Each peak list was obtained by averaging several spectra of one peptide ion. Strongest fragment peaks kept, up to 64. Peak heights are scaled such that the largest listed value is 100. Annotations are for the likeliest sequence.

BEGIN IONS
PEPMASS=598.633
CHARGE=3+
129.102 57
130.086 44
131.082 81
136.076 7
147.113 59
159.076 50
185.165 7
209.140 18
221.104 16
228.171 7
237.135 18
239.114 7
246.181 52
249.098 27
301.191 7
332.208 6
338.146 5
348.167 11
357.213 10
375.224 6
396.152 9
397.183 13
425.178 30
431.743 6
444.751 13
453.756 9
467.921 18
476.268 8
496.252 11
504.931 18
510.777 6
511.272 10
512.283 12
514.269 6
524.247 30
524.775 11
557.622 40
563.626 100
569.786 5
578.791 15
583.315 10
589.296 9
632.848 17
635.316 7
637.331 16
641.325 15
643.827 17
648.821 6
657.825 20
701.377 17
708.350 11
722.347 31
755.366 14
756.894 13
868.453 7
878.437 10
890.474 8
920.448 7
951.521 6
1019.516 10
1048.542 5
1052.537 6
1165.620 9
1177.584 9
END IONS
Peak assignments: 147.113 -> y1 +K | 246.181 -> y2 +V | 375.224 -> y3 +E | 512.283 -> y4 +H | 641.325 -> y5 +E | 755.366 -> y6 +N | 868.453 -> y7 +L | 159.076 -> b2 +SA | 425.178 -> b4 +EH | 524.247 -> b5 +V | 637.331 -> b6 +L | 129.102 -> y1-H2O | 130.086 -> y1-NH3 | 228.171 -> y2-H2O | 357.213 -> y3-H2O | 131.082 -> a2 | 397.183 -> a4 | 496.252 -> a5 | 338.146 -> internal AEH | 396.152 -> internal EHE
Best candidate: SAEHVLTM[+57.0215]LNEHEVK
Certainty: 99%
Molecular formula: C76H124N22O26S
Monoisotopic mass: 1792.8778 Da
Bonds covered: 11 of 14
Species: Escherichia coli
Stretches of unproven order: S1-A2, E3-H4, T7-M8

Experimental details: Taxonomy: Escherichia coli. Ion dissociation was performed by HCD.